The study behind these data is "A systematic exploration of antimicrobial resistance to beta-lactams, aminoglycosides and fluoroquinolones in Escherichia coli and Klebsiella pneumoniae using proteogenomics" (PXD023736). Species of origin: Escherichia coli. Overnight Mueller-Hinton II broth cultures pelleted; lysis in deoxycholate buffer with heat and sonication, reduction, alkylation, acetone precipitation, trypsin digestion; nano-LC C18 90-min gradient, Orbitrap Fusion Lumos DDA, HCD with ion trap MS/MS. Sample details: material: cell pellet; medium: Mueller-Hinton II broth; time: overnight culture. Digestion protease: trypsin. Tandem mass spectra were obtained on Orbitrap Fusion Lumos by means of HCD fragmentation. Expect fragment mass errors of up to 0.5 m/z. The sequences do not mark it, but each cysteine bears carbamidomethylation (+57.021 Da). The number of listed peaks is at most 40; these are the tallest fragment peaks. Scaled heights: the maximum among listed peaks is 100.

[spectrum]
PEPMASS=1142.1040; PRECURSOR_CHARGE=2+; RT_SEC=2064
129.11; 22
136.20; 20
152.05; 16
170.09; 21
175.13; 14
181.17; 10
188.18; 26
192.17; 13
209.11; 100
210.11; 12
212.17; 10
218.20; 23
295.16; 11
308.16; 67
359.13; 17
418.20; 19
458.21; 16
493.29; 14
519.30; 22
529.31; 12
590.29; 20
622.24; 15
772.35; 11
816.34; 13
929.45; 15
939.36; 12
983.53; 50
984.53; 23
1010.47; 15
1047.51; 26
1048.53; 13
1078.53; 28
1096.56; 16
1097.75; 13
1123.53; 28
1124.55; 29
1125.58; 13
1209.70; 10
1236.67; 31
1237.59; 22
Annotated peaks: 129.11 y1-H2O, 181.17 a2, 209.11 b2, 218.20 y2, 308.16 b3, 418.20 y4 or b4-H2O, 493.29 b5, 519.30 y5, 590.29 y6, 622.24 b6, 939.36 b9, 1010.47 b10, 1047.51 y10, 1048.53 y10 13C, 1123.53 b11, 1236.67 b12, 1237.59 b12 13C
Assignment: AHVKGESTEALLPNM(+15.99)VATSLAK (99%)
Modifications: oxidation on M15
Calculated mass: 2282.1940 Da
Mass error: -0.3 ppm
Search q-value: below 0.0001
From protein: Glycine--tRNA ligase beta subunit (glyS, P67031)